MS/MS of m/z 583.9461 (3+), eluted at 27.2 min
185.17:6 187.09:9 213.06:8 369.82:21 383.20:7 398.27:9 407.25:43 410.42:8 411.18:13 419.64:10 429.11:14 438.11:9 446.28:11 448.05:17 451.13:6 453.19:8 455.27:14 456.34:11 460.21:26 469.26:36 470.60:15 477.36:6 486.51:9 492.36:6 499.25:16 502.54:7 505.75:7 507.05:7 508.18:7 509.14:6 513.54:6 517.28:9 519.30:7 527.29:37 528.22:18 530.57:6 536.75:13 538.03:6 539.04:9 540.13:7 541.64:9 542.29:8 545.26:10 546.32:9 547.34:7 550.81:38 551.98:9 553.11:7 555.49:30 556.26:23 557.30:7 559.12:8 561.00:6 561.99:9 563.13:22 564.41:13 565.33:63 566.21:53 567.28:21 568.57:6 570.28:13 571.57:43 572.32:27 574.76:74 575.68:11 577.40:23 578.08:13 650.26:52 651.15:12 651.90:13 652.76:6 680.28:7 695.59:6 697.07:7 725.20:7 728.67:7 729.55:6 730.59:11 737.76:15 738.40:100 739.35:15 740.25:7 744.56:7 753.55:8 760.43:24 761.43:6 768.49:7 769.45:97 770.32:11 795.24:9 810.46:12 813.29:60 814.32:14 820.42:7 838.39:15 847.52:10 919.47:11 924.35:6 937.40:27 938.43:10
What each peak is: y4 at 563.13, y5 +S at 650.26, y6 +Y at 813.29, y6++ at 407.25, y14++ at 769.45, b2 +VI at 213.06, b5 +ASH at 508.18, b9 at 838.39, b9++ at 419.64, b10 +V at 937.40, b10++ at 469.26, b11++ +Y at 550.81, b13++ +SD at 651.90, y6-H2O at 795.24, a2 at 185.17, precursor-H2O+++ at 578.08, y5 isotope at 651.15, y6 isotope at 814.32, b10 isotope at 938.43
Candidate: VIASHEGGSVYSDWSR
Confidence in the match: secure
Alternative assignments: n/a
Mods: none
Molecular formula: C76H112N22O26
Calculated monoisotopic mass: 1748.8118 Da
Precursor error: +2.7 ppm
Matched intensity: 30%
Bond coverage: 7 of 15
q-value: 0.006

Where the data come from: The sample: run type: standard; material: synthetic tryptic peptide pool. Run on Orbitrap Fusion ETD, fragmented with CID. The fragment scans are low resolution (about ±0.5 m/z). Source: synthetic peptides.